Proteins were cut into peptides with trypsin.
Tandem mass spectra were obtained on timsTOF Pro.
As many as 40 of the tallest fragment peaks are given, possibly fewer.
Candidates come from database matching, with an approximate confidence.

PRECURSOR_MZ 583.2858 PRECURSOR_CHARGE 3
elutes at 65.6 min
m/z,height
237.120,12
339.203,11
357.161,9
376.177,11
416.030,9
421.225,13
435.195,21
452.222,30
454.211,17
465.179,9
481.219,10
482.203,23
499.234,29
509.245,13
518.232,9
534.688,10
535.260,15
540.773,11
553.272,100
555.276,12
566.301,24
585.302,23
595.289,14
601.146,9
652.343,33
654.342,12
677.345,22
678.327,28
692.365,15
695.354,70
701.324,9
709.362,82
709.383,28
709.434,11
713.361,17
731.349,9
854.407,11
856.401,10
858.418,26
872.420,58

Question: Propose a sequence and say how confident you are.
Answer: QPLC(cam)LTYYGVTYNR
Match confidence: confident

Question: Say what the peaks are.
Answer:
b3	339.203
y3-NH3	435.195
y3	452.222
b4-H2O	481.219
b4-NH3	482.203
b4	499.234
y8-H2O^2	509.245
y4-H2O	535.260
y4	553.272
internal PLC(cam)LT	585.302
b5-NH3	595.289
y5	652.343
b6-H2O	695.354
y6	709.362
b6	713.361
y7-H2O	854.407
b7-H2O	858.418
y7	872.420

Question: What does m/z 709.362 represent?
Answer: The ion y6 accounts for m/z 709.362: the last 6 residues (GVTYNR), charge 1+.

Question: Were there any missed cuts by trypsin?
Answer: There are none.

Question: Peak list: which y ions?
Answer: y3, y4, y5, y6 and y7.

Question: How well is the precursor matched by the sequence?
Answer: Using the theoretical m/z of 583.2873, one obtains an error of -2.5 ppm.